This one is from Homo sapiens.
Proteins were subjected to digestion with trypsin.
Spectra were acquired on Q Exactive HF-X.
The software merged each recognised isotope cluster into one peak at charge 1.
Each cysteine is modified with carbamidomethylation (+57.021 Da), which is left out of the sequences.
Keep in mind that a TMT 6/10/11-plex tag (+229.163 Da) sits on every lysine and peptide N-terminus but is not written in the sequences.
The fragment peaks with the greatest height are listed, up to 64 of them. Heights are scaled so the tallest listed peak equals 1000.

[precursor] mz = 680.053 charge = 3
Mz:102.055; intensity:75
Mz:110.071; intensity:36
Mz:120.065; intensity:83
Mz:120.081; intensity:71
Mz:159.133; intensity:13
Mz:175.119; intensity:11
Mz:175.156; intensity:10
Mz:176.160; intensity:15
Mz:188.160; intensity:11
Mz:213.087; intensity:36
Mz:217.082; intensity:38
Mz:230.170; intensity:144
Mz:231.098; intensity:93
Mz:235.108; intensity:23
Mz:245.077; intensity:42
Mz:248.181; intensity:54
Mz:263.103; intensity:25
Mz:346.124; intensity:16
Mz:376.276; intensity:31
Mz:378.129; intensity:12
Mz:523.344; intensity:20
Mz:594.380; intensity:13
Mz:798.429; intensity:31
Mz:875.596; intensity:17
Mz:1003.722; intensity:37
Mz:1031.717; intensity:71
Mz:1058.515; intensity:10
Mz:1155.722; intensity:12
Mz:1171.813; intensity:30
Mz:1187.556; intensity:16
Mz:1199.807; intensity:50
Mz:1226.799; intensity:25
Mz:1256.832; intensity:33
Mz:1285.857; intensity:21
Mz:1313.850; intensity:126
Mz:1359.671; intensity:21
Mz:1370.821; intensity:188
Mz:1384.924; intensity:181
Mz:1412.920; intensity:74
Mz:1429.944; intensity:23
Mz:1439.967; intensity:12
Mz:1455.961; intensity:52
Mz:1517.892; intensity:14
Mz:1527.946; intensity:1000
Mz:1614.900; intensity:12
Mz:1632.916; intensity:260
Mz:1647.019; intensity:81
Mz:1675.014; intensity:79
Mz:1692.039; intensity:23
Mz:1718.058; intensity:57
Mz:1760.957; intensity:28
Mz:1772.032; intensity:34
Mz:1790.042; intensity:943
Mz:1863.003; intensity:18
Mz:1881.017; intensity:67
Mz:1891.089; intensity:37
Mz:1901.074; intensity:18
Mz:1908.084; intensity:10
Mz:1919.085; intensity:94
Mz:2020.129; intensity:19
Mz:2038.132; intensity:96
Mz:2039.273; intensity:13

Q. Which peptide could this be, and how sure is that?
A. {"SKKPAGGVDFDET": "99%"}

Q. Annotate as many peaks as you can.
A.
ion	m/z
b9	1527.946
b11	1790.042
a8	1384.924
whole tag	230.170
b7	1313.850
prec	2038.132
b12	1919.085
y2-H2O	231.098
y1	120.065
a10	1647.019
b10	1675.014
y1-H2O	102.055
b8	1412.920
imm F	120.081
b3	1031.717
b5	1199.807
internal DE	245.077
internal DE-CO	217.082
a3	1003.722
a12	1891.089
b11-H2O	1772.032
b6	1256.832
a5	1171.813
internal DF	263.103
internal DF-CO	235.108
a7	1285.857
b12-H2O	1901.074
y3-H2O	346.124
internal DFD	378.129